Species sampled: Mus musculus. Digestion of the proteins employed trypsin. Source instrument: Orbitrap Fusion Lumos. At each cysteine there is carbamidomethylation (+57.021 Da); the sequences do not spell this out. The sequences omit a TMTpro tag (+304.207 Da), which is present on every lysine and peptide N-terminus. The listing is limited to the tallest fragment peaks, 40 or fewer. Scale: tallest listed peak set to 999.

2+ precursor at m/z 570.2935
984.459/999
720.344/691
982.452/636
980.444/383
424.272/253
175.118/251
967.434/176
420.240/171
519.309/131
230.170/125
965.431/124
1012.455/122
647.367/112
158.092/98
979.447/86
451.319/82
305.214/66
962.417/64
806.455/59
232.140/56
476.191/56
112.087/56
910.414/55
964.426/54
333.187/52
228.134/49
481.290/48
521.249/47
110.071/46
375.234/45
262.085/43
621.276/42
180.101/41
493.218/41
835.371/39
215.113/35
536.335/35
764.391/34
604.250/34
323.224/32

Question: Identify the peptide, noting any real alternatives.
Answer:
  DVQCTGR (prob. 99%)

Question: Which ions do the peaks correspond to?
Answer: 112.087 imm. R-NH3 | 158.092 y1-NH3 | 175.118 y1 | 215.113 y2-NH3 | 232.140 y2 | 305.214 whole tag | 333.187 y3 | 420.240 b1 | 476.191 y4-NH3 | 493.218 y4 | 519.309 b2 | 604.250 y5-NH3 | 621.276 y5 | 647.367 b3 | 720.344 y6